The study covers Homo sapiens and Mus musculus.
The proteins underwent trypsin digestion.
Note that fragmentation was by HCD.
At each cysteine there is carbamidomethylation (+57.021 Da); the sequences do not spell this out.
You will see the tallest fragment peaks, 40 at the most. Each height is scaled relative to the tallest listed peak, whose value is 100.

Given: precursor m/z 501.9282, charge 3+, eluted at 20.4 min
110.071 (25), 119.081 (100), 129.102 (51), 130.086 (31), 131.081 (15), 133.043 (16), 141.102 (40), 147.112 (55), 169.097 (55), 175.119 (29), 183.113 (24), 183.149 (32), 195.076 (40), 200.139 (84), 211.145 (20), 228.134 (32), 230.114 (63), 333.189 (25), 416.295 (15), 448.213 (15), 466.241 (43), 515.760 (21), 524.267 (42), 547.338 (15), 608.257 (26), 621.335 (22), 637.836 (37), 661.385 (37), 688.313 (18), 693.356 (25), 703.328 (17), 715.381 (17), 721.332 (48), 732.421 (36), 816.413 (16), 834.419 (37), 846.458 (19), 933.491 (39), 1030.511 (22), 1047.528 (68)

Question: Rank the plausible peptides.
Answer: TQNINSNANMLRK
Conf.: 99%

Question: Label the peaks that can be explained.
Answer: {"129.102": "y1-18", "130.086": "y1-17", "147.112": "y1", "200.139": "y3-17^2", "228.134": "int NI", "230.114": "b2", "416.295": "y3", "515.760": "y9-17^2", "524.267": "y9^2", "547.338": "y4", "637.836": "y11^2", "661.385": "y5", "693.356": "y12-17^2", "715.381": "y6-17", "732.421": "y6", "846.458": "y7", "933.491": "y8", "1030.511": "y9-17", "1047.528": "y9"}

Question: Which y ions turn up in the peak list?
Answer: y1, y3, y4, y5, y6, y7, y8, y9 and y11.

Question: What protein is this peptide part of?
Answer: Cytoskeleton-associated protein 5 (Ckap5, A2AGT5, Mus musculus), residues 1442 to 1454.